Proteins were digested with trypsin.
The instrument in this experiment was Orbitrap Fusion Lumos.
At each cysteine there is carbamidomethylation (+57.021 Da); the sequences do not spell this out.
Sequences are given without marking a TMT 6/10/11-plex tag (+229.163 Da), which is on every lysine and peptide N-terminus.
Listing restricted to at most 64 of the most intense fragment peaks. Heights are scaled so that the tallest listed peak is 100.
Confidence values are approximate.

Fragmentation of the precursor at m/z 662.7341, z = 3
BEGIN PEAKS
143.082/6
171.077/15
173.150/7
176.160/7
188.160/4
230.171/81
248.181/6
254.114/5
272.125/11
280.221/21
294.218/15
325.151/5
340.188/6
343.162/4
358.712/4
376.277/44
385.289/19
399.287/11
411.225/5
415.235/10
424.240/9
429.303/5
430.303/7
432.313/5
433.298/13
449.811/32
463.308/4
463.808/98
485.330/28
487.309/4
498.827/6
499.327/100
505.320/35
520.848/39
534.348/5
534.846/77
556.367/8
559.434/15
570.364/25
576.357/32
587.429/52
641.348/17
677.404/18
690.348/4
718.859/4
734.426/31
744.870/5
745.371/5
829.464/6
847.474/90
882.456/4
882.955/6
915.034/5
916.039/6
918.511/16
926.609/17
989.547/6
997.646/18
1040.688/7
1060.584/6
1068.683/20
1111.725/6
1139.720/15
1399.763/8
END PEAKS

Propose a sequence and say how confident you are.
#1 KPLEAAAP[Oxidation]GTAEK (prob. 0.90)

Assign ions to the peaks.
499.327 b5^2+ | 463.808 b4^2+ | 847.474 y6 | 230.171 whole tag | 534.846 b6^2+ | 587.429 b1 | 376.277 y1 | 505.320 y2 | 576.357 y3 | 734.426 y5 | 570.364 b7^2+ | 1068.683 b6 | 997.646 b5 | 677.404 y4 | 926.609 b4 | 918.511 y7 | 1139.720 b7 | 171.077 int(P[Oxidation]G) | 294.218 b1^2+ | 559.434 a1 | 272.125 int(EAA) | 399.287 b3^2+ | 415.235 y6-H2O^2+ | 424.240 y6^2+ | 1399.763 y12 | 1040.688 a6 | 143.082 int(AA) | 340.188 int(PLE) | 1111.725 a7 | 989.547 y8 | 829.464 y6-H2O | 1060.584 y9 | 254.114 int(EAA-H2O) | 411.225 int(PLEA) | 343.162 int(EAAA) | 358.712 y5-H2O^2+ | 487.309 y2-H2O

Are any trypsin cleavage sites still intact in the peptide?
No missed sites.